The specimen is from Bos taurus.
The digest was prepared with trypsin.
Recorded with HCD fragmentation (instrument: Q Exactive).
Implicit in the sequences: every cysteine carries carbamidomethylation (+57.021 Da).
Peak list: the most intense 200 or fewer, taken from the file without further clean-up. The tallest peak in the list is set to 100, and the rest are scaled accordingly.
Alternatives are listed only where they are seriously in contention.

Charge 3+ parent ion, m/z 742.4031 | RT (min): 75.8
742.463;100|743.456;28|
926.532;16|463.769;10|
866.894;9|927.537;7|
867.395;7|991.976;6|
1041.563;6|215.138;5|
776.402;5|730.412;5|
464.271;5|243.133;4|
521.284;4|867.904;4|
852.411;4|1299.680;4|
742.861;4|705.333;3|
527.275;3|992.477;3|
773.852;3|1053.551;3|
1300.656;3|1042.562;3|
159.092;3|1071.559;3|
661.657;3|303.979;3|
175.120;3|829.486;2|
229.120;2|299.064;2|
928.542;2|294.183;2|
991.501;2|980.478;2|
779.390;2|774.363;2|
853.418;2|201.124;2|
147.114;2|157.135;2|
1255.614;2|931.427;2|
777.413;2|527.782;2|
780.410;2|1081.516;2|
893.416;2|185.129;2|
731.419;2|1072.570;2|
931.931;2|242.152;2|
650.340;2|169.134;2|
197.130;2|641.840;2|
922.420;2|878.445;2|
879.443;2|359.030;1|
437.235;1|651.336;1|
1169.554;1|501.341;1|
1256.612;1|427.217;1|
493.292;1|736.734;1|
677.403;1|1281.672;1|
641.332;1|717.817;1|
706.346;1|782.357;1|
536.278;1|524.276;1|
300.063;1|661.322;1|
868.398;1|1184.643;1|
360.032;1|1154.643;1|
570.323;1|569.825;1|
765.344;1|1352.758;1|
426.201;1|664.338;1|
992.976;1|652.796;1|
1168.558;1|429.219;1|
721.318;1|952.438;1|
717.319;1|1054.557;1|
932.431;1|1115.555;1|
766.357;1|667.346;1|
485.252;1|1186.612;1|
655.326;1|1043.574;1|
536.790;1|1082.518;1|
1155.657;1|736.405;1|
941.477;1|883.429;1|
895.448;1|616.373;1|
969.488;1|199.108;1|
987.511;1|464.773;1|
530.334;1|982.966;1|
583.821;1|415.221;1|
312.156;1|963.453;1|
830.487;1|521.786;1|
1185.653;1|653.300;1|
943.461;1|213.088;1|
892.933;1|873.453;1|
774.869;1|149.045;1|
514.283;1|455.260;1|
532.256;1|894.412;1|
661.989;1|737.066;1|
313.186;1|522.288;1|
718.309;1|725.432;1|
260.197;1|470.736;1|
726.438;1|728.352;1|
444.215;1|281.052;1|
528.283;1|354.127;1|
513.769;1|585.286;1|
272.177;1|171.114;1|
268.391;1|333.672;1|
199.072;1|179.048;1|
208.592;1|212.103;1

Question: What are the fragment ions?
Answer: 147.114 -> y1+ | 260.197 -> y2+ | 501.341 -> y4+ | 616.373 -> y5+ | 730.412 -> y6+ | 829.486 -> y7+ | 926.532 -> y8+ | 463.769 -> y8++ | 1041.563 -> y9+ | 1154.643 -> y10+ | 1352.758 -> y12+ | 185.129 -> b2+ | 313.186 -> b3+ | 521.284 -> b5+ | 776.402 -> b8+ | 873.453 -> b9+ | 437.235 -> b9++ | 1071.559 -> b11+ | 536.278 -> b11++ | 1184.643 -> b12+ | 1299.680 -> b13+ | 650.340 -> b13++ | 455.260 -> y8-NH3++ | 1053.551 -> b11-H2O+ | 527.275 -> b11-H2O++ | 583.821 -> b12-H2O++ | 1281.672 -> b13-H2O+ | 641.332 -> b13-H2O++ | 157.135 -> a2+ | 493.292 -> a5+ | 736.405 -> precursor-H2O+++ | 736.734 -> precursor-NH3+++ | 312.156 -> internal-DPV | 426.201 -> internal-DPVN | 524.276 -> internal-PPTLD | 667.346 -> internal-PVNDLQ | 464.271 -> y8++ isotope | 464.773 -> y8++ 2nd isotope | 522.288 -> b5+ isotope | 527.782 -> b11-H2O++ isotope | 528.283 -> b11-H2O++ 2nd isotope | 731.419 -> y6+ isotope | 737.066 -> precursor-NH3+++ isotope | 777.413 -> b8+ isotope | 830.487 -> y7+ isotope | 927.537 -> y8+ isotope | 928.542 -> y8+ 2nd isotope | 1042.562 -> y9+ isotope | 1043.574 -> y9+ 2nd isotope | 1054.557 -> b11-H2O+ isotope | 1072.570 -> b11+ isotope | 1155.657 -> y10+ isotope | 1185.653 -> b12+ isotope

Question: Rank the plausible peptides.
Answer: LAQAHPTGPPTLDPVNDLQLK (confidence 99%)

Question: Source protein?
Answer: SKI2 subunit of superkiller complex (SKIC2, A0ABI0P467), residues 971 to 991.

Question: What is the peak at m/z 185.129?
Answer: That's b2+ at m/z 185.129, in other words the first 2 residues (LA), charge 1+.

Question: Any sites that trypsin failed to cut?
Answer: None present.

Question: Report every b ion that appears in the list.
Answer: b2, b3, b5, b8, b9, b11, b12 and b13.